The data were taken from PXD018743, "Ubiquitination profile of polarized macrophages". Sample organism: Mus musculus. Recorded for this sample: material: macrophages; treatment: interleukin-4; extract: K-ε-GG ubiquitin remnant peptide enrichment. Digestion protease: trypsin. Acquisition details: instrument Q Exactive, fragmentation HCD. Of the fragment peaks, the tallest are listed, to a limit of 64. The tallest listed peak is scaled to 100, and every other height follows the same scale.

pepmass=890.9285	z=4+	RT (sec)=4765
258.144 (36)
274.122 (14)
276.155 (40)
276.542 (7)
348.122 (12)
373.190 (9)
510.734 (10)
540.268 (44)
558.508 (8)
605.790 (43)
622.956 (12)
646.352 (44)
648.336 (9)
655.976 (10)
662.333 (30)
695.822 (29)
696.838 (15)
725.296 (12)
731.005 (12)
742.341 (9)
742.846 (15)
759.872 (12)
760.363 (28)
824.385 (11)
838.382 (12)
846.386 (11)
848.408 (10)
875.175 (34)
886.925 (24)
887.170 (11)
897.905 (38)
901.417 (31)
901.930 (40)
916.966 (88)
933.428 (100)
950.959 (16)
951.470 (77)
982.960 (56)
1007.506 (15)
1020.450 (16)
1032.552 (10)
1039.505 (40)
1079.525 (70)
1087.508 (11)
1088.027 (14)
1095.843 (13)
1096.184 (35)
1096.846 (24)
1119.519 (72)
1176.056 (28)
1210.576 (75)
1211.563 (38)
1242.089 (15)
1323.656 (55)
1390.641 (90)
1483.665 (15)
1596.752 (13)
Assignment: DVMQNHLLQMLC(+57.02)LVAM(+15.99)EKPATTGSDDVRDEK (0.99)
Modified residues: carbamidomethylation on C12 and oxidation on M16; Mass error: +2.0 ppm; Intensity explained: 73%; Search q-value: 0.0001; Taxon: Mus musculus; Order taken from the database: D1-H6, P19-T22, G23-D26, V27-D29, E30-K31
Explained peaks: 258.144 [y2-H2O+], 274.122 [internal LC(+57.02)], 276.155 [y2+], 348.122 [internal AM(+15.99)E], 373.190 [internal LQM], 510.734 [y9++], 540.268 [b9++], 605.790 [b10++], 646.352 [y5+], 662.333 [b11++], 695.822 [y13++], 725.296 [b6+], 742.341 [b12++], 742.846 [b12++ 13C], 759.872 [y14++], 824.385 [y15++], 838.382 [b7+], 848.408 [b14++], 897.905 [y16++], 933.428 [y17++], 950.959 [y18-CH4SO++], 951.470 [b8+], 982.960 [y18++], 1007.506 [y19-CH4SO++], 1020.450 [y9+], 1039.505 [y19++], 1079.525 [b9+], 1095.843 [b29+++], 1096.184 [b29+++ 13C], 1119.519 [y20++], 1176.056 [y21++], 1210.576 [b10+], 1323.656 [b11+], 1390.641 [y13+], 1483.665 [b12+], 1596.752 [b13+]